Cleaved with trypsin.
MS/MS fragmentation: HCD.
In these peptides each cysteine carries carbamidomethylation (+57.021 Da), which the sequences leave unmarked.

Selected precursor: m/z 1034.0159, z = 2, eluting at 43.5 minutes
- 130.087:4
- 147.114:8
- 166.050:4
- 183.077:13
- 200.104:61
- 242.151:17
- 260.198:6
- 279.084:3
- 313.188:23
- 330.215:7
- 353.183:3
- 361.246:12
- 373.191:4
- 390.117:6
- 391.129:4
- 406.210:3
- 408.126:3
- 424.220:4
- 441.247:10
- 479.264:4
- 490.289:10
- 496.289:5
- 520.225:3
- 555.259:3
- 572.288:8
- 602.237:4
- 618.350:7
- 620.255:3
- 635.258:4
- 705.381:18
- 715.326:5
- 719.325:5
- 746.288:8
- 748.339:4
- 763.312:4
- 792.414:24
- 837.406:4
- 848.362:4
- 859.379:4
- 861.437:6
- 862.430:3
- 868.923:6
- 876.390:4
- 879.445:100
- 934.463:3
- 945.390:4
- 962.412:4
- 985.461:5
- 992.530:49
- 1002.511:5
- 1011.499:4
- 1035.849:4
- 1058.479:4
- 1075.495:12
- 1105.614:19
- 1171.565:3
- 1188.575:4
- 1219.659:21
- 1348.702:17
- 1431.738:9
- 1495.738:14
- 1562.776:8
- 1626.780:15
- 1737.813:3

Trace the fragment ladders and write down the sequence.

Precursor neutral mass is 2066.017 Da (m/z 1034.0159, charge state 2+).

The y-ion series, read from the C-terminus, with a start of 19.018 (water plus a proton):
y1 147.114: +128.096 = K
y2 260.198: +113.084 = L/I
y3 361.246: +101.048 = T
y4 490.289: +129.043 = E
y5 618.350: +128.061 = Q
y6 705.381: +87.031 = S
y7 792.414: +87.033 = S
y8 879.445: +87.031 = S
y9 992.530: +113.085 = L/I
y10 1105.614: +113.084 = L/I
y11 1219.659: +114.045 = N
y12 1348.702: +129.043 = E
y13 1495.738: +147.036 = M(+15.99)
y14 1626.780: +131.042 = M
Difference between MH+ and the last y ion: 440.24 = a stretch that the mass alone does not identify

b fragments, read from the N-terminus, starting with one proton (1.007):
b2 200.104: +199.097 = possibly A + Q
b3 313.188: +113.084 = L/I
b4 441.247: +128.059 = Q
b5 572.288: +131.041 = M
b6 719.325: +147.037 = M(+15.99)
b7 848.362: +129.037 = E
b8 962.412: +114.050 = N
b9 1075.495: +113.083 = L/I
b10 1188.575: +113.080 = L/I

Partial sequence: <gap 199.097>LQMM[Oxidation]ENLLSSSQETLK. Any L could be I.

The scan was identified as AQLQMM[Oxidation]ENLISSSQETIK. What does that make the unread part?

AQ weighs 199.096, for the gap of 199.097.
Peptide mass: 2066.002 Da (calculated).

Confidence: 99%
Peak labels: 879.445 (y(8)); 200.104 (b(2)); 992.530 (y(9)); 792.414 (y(7)); 313.188 (b(3)); 1219.659 (y(11)); 1105.614 (y(10)); 705.381 (y(6)); 1348.702 (y(12)); 242.151 (int(QL)); 1626.780 (y(14)); 1495.738 (y(13)); 183.077 (b(2)-17); 361.246 (y(3)); 1075.495 (b(9)); 441.247 (b(4)); 490.289 (y(4)); 1431.738 (y(13)-64); 147.114 (y(1)); 572.288 (b(5)); 1562.776 (y(14)-64); 618.350 (y(5)); 260.198 (y(2)); 861.437 (y(8)-18); 390.117 (int(MM[Oxidation]E-18)); 868.923 (y(15)-18(2+)); 719.325 (b(6)); 962.412 (b(8)); 1011.499 (b(9)-64); 424.220 (b(4)-17); 373.191 (int(LQM)); 391.129 (int(M[Oxidation]EN)); 130.087 (y(1)-17); 848.362 (b(7)); 945.390 (b(8)-17); 1188.575 (b(10)); 934.463 (y(16)(2+)); 408.126 (int(MM[Oxidation]E)); 520.225 (int(LQMM[Oxidation])); 555.259 (b(5)-17); 1737.813 (y(15)-17); 279.084 (int(MM[Oxidation]))